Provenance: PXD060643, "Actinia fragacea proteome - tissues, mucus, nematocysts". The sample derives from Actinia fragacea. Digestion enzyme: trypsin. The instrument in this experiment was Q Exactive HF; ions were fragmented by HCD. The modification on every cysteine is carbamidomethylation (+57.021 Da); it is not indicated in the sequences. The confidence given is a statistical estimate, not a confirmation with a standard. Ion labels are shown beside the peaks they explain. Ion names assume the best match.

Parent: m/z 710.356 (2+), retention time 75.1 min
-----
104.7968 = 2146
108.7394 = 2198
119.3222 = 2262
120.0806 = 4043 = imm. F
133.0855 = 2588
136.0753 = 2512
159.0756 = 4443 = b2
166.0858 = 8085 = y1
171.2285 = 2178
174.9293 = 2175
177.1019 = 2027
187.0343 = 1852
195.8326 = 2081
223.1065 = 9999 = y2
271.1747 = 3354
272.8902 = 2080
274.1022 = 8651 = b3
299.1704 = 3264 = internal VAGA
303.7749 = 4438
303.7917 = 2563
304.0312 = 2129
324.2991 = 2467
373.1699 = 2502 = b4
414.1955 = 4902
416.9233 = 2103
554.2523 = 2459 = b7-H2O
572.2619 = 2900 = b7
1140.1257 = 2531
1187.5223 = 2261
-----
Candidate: SADVAGAVIDGAGLGF - 90%
Chemical formula: C62H98N16O22
Monoisotopic mass: 1418.7042 Da
Explained intensity: 48%
Cleavages seen: 6 of 15
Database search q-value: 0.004
Peptide ends: one end was not made by the enzyme
Stretches of unproven order: S1-A2, A5-A7, V8-L14